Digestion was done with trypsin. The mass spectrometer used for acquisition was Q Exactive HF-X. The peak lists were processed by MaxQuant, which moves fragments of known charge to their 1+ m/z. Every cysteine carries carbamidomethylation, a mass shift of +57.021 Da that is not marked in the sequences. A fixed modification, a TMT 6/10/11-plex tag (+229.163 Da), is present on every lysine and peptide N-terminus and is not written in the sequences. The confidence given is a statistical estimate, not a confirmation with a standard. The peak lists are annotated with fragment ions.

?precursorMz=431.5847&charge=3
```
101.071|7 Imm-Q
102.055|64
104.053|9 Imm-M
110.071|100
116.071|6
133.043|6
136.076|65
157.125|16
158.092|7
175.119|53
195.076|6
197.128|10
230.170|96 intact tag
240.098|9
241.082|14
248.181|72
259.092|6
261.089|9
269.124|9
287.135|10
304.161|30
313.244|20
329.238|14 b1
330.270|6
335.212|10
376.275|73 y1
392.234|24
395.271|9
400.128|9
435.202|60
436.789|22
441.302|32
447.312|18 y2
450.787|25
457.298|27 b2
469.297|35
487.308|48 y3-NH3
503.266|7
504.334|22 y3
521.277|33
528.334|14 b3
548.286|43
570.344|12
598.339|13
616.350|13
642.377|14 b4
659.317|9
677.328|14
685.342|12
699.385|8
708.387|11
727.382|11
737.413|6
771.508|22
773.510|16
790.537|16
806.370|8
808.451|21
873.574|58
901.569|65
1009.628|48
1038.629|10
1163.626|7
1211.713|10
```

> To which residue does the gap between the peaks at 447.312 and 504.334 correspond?
Gap of 57.022 observed, consistent with residue mass 57.021 for glycine (G).

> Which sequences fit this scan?
VQANM[Oxidation]GAK (99%)